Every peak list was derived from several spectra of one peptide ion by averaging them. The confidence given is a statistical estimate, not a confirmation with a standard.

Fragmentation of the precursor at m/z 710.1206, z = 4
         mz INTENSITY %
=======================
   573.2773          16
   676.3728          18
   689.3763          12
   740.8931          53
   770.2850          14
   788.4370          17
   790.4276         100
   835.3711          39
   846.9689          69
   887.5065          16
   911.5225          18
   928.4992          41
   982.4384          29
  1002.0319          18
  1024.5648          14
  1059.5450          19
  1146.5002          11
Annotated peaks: b(6) 573.2773; y(12)++ 676.3728; y(6) 689.3763; y(13)++ 740.8931; y(7) 788.4370; y(14)++ 790.4276; b(8) 835.3711; y(15)++ 846.9689; y(8) 887.5065; y(16)++ 928.4992; b(9) 982.4384; y(17)++ 1002.0319; y(9) 1024.5648; y(18)++ 1059.5450
First choice: IVSSADFDFYIVEDVIHVVESKPTK
Certainty: 99%
Mods: none | Calculated mass: 2836.4535 Da | Matched intensity: 91% | Order not shown by the fragments: I1-D6, D14-I16, E20-K25

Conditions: Species of origin: Zea mays. Fragmented using CID.